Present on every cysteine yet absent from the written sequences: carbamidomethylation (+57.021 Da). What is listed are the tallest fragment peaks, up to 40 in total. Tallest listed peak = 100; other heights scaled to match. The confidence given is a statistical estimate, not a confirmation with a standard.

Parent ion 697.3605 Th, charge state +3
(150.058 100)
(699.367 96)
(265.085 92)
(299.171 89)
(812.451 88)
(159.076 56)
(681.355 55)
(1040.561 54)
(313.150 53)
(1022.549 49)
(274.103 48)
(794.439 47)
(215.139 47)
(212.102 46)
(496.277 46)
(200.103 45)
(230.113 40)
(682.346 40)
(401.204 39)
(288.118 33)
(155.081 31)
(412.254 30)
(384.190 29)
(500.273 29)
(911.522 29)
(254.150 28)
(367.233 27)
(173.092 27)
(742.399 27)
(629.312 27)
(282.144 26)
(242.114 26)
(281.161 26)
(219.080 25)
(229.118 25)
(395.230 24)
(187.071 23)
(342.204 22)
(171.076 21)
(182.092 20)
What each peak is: 150.058: y1, 155.081: int(AT-H2O), 159.076: int(TG), 173.092: int(AT), 182.092: b2-H2O, 187.071: int(GE), 200.103: b2, 212.102: int(TGA-H2O), 215.139: int(IT), 229.118: int(VE), 230.113: int(TGA), 265.085: y2, 274.103: int(SAD), 281.161: b3-H2O, 282.144: b3-NH3, 288.118: int(TGE), 299.171: b3, 342.204: int(ELV), 395.230: b4-NH3, 401.204: int(ITGE), 412.254: b4, 496.277: b5-NH3, 681.355: b7-H2O, 682.346: b7-NH3, 699.367: b7, 794.439: b8-H2O, 812.451: b8, 911.522: b9, 1022.549: b10-H2O, 1040.561: b10
Potential peptides: {"QAVITGELVEIITGATASADM": "90%"}
Mods: none; Theoretical neutral mass: 2089.0613 Da; Protein: ATP synthase subunit gamma (MMYC01_200549, A0A175WGP4); Organism: Madurella mycetomatis; Precursor neutral mass: 2089.060 Da; Order taken from the database: Q1-A2, T5-E7, I11-A19

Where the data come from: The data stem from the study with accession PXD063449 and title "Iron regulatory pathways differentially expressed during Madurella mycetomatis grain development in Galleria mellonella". Source organism: Madurella mycetomatis. Experimental condition: strain: MM55; material: mycelia; treatment: iron limitation; time: 7 days; medium: iron-deplete yeast nitrogen base with glucose and glutamine, pH 6.5; extract: SDS lysate, FASP tryptic digest. Peptides were produced with trypsin as the protease. Which instrument and fragmentation? Q Exactive and HCD.